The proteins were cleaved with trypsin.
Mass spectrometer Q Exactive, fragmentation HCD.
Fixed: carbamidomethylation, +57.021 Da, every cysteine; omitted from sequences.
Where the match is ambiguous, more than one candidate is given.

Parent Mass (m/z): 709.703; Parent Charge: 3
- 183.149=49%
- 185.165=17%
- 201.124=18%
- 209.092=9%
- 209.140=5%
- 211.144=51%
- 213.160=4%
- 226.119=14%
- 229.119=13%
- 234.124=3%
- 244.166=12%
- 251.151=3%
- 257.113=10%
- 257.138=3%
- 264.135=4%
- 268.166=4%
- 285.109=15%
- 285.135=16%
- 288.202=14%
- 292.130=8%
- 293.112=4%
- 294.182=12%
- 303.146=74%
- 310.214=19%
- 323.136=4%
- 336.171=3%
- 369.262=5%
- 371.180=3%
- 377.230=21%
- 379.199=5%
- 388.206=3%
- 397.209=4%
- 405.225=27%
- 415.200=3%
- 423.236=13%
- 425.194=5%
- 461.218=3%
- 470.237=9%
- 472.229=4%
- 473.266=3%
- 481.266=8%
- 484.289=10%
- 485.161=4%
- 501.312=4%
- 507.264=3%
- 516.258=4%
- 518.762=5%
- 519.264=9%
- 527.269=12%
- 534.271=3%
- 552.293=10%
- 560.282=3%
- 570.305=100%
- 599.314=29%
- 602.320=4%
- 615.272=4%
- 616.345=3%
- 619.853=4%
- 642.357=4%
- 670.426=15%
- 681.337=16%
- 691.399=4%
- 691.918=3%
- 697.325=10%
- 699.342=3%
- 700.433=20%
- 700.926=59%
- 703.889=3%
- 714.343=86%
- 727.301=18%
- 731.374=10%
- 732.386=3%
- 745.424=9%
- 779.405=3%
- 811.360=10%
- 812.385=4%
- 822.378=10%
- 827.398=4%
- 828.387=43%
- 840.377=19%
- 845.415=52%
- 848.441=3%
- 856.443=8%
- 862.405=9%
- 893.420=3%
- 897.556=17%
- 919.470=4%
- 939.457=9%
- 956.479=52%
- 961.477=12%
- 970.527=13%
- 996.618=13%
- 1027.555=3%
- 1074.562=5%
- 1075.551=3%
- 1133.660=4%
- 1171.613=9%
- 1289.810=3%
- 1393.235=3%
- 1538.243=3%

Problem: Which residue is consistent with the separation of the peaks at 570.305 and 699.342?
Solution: The residue mass of glutamate (E) is 129.043, which matches the gap of 129.037.

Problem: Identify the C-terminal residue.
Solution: It is phenylalanine (F).

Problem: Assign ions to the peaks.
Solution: 303.15 (y2 +HF), 570.31 (y5 +PGL), 699.34 (y6 +E), 862.41 (y7 +Y), 961.48 (y8 +V), 1074.56 (y9 +L), 1171.61 (y10 +P), 213.16 (b2 +VL), 369.26 (b3 +R), 484.29 (b4 +D), 599.31 (b5 +D), 714.34 (b6 +D), 828.39 (b7 +N), 956.48 (b8 +K), 527.27 (b9^2 +P), 779.41 (b13^2), 856.44 (b15^2 +PG), 285.14 (y2-H2O), 681.34 (y6-H2O), 697.33 (b6-NH3), 811.36 (b7-NH3), 939.46 (b8-NH3), 470.24 (b8-NH3^2), 518.76 (b9-NH3^2), 185.17 (a2), 183.15 (int(PL-CO)), 211.14 (int(PL)), 251.15 (int(LH)), 268.17 (int(PGL)), 293.11 (int(YE)), 310.21 (int(PLV)), 397.21 (int(EPGL)), 405.23 (int(PGLH)), 602.32 (int(PLVYE))

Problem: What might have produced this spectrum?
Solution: VLRDDDNKPLVYEPGLHF (99%)

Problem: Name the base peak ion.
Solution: The ion observed at m/z 570.305 is y5. It represents the last 5 residues (PGLHF), charge 1+.

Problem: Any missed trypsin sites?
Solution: The chain stayed uncut after R3, which makes 1.

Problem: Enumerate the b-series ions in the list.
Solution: b2, b3, b4, b5, b6, b7, b8, b9, b13 and b15.

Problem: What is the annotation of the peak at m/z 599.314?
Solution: The signal at m/z 599.314 corresponds to b5, namely the first 5 residues (VLRDD), charge 1+.